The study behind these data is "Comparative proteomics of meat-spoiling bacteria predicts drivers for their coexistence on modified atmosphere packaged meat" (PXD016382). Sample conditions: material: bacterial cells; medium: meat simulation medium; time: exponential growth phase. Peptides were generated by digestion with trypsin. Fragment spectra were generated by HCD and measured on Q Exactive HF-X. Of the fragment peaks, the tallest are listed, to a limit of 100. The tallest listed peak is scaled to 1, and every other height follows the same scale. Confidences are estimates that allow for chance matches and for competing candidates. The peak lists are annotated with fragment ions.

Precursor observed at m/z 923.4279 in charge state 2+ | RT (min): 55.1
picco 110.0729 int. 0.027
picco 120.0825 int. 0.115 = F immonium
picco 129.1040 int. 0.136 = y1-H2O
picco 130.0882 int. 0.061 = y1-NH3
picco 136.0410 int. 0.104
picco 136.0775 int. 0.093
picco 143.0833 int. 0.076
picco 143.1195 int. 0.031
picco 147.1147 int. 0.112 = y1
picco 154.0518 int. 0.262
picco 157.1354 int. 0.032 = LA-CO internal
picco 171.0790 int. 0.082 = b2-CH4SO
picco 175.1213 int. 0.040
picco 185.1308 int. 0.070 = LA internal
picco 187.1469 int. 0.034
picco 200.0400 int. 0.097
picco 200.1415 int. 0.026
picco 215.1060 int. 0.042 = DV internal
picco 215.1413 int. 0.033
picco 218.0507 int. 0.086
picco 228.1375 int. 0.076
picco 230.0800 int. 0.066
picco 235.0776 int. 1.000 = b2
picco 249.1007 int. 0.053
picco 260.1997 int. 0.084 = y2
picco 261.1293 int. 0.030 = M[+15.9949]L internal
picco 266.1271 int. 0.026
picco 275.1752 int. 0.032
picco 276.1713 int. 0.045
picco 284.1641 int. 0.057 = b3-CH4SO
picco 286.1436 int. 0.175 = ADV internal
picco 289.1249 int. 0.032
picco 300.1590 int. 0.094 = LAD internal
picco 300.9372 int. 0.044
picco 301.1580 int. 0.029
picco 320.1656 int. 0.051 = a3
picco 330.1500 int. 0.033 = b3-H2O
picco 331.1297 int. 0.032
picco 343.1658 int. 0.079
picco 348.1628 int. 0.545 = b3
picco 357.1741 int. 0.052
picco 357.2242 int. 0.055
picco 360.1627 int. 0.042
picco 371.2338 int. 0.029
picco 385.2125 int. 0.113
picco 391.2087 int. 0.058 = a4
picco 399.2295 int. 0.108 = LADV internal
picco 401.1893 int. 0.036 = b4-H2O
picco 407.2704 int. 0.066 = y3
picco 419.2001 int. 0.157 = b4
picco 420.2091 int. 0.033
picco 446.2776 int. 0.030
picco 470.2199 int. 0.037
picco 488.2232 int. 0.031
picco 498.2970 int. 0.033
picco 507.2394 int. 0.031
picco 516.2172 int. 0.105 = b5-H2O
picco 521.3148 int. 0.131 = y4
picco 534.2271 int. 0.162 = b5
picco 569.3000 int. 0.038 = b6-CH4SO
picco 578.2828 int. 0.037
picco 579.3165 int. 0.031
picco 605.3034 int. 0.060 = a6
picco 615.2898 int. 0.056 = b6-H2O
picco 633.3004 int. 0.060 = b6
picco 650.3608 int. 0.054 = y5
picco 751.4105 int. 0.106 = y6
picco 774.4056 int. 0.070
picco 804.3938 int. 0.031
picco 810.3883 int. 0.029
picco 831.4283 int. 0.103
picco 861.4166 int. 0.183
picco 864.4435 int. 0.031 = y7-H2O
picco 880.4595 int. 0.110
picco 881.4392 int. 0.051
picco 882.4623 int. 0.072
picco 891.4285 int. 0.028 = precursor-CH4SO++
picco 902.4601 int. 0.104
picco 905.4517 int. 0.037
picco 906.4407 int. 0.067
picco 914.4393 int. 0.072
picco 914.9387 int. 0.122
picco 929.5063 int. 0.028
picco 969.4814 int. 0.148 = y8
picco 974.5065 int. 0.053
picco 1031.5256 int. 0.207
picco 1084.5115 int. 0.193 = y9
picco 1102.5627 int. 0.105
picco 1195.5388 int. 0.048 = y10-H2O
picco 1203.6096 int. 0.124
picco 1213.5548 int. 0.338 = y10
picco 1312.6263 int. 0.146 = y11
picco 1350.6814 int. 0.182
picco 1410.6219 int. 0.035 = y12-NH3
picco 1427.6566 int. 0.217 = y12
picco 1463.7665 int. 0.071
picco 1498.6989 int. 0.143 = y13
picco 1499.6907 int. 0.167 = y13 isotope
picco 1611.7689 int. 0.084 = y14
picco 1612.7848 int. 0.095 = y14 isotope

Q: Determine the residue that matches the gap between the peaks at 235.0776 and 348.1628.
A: The separation is 113.0852, consistent with leucine or isoleucine (L/I) at residue mass 113.0841.

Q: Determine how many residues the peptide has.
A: Number of residues: 16.

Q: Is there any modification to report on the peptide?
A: Yes, it bears oxidation on M2.

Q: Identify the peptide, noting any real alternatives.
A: SM[+15.9949]LADVEDSMTENFIK
Assignment confidence: 99%

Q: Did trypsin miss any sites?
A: No missed cleavages.

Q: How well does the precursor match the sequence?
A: The m/z calculates to 923.4159, so the error is +13.0 ppm.